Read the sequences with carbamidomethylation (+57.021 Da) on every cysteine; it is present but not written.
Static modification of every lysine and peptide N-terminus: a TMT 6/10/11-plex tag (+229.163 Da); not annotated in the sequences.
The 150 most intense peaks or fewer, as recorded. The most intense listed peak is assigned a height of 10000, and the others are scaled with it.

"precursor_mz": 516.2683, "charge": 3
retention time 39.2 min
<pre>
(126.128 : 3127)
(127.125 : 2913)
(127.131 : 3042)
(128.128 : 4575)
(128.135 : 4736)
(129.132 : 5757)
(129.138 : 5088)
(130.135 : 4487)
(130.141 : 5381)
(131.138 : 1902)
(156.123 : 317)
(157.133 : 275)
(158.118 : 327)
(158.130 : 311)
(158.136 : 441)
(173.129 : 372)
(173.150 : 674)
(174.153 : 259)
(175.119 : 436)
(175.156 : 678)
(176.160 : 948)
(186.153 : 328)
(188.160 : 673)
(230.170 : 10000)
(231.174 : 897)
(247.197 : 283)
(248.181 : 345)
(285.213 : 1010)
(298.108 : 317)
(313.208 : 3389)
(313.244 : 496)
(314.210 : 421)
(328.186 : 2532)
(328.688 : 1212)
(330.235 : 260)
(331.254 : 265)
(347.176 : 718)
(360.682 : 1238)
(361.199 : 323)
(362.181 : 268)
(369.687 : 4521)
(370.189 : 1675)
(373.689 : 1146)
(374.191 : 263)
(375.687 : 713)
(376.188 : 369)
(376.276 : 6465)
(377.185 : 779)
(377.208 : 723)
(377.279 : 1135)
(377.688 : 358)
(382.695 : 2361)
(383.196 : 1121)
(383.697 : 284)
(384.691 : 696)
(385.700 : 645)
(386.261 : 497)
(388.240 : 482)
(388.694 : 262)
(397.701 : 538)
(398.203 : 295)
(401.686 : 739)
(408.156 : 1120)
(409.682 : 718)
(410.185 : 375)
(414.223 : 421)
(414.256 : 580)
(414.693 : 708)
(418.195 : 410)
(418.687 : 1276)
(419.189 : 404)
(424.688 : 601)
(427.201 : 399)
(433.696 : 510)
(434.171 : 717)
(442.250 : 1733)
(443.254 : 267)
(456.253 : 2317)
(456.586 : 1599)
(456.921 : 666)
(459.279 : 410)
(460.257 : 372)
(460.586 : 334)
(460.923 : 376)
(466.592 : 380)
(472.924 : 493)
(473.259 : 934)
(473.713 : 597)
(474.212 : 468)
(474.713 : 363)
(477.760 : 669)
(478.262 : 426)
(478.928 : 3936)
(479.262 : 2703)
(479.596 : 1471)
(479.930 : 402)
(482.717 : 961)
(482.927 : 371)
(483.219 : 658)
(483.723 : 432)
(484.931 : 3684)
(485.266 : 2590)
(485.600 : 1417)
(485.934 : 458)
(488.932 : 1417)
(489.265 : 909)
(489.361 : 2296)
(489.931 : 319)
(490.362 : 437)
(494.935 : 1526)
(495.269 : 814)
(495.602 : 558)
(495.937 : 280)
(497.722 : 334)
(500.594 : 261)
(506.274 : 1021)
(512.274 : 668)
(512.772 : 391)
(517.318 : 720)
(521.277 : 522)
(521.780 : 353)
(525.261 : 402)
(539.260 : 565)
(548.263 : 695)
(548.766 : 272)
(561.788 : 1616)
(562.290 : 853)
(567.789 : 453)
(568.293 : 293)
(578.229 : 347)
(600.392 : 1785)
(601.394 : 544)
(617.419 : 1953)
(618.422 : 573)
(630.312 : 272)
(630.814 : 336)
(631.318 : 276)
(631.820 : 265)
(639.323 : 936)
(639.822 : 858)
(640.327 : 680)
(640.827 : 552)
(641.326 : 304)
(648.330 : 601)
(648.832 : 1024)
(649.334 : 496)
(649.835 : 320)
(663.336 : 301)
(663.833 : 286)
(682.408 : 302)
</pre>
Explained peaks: 376.276 = y1 +K, 489.361 = y2 +L, 617.419 = y3 +Q, 385.700 = y4++ +D[Cation:Ca], 477.760 = y6++ +AL, 521.277 = y7++ +S, 377.208 = b1 +M[Oxidation], 600.392 = y3-NH3, 377.185 = y4-NH3++, 512.274 = y7-H2O++, 442.250 = b2-CH4SO, 494.935 = precursor-CH4SO+++, 230.170 = tag ion, 126.128 = tag reporter, 127.125 = tag reporter, 127.131 = tag reporter, 128.128 = tag reporter, 128.135 = tag reporter, 129.132 = tag reporter, 129.138 = tag reporter, 130.135 = tag reporter, 130.141 = tag reporter, 131.138 = tag reporter, 231.174 = tag ion 13C, 377.279 = y1 13C, 377.688 = y4-NH3++ 13C, 443.254 = b2-CH4SO 13C, 478.262 = y6++ 13C, 490.362 = y2 13C, 495.269 = precursor-CH4SO+++ 13C, 495.602 = precursor-CH4SO+++ 13C2, 495.937 = precursor-CH4SO+++ 13C3, 512.772 = y7-H2O++ 13C, 521.780 = y7++ 13C, 601.394 = y3-NH3 13C, 618.422 = y3 13C
Top candidate: M[Oxidation]ESALDQLK plus a calcium ion in place of two protons (+37.947 Da), site not determined, probability 90%
From protein: Transaldolase (Taldo1, Q93092) | Protein positions: 11-19 | Organism: Mus musculus

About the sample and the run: The sample originates from Mus musculus. Sample details: strain: C57BL/6 background; material: tibialis anterior muscle; health: mixed: healthy and Duchenne muscular dystrophy models; multiplexed genotypes: wild type, mdx, mdx52 (3 mice each); fraction: IEF fraction 36. Proteins were cut into peptides with trypsin. Instrument used: Q Exactive. Fragmentation used: HCD.